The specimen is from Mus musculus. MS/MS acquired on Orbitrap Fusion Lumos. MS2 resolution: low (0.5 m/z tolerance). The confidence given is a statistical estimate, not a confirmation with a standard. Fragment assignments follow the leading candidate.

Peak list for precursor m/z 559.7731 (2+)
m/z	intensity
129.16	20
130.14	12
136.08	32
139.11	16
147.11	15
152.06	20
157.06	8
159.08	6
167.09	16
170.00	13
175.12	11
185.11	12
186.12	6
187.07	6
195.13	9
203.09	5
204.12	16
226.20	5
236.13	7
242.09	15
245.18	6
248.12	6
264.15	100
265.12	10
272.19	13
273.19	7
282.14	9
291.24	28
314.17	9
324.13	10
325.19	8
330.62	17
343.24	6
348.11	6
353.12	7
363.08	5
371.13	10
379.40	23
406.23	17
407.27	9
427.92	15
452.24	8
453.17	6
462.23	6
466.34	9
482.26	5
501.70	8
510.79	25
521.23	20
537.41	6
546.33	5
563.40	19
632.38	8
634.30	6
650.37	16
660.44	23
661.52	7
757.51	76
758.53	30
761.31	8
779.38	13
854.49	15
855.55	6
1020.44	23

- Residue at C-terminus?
  Arginine (R).

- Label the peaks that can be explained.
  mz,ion
175.12,y1 +R
272.19,y2 +P
466.34,y4 +PP
563.40,y5 +P
282.14,y5++
660.44,y6 +P
757.51,y7 +P
379.40,y7++
854.49,y8 +P
427.92,y8++
157.06,y1-H2O
546.33,y5-NH3
167.09,b2-H3PO4
248.12,b2-NH3
264.15,b3-H3PO4
510.79,precursor-H3PO4++
661.52,y6 iso1
758.53,y7 iso1
855.55,y8 iso1

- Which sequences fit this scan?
  - S(+79.97)PPPPPPPPR (firm)

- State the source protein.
  Sickle tail protein (Skt, A2AQ25), residues 1049 to 1058.

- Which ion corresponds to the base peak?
  The m/z 264.15 peak is b3-H3PO4, meaning the first 3 residues (SPP), charge 1+ after loss of phosphoric acid.

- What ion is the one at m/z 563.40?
  The ion observed at m/z 563.40 is y5. It represents the last 5 residues (PPPPR), charge 1+.

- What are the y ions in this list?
  y1, y2, y4, y5, y6, y7 and y8.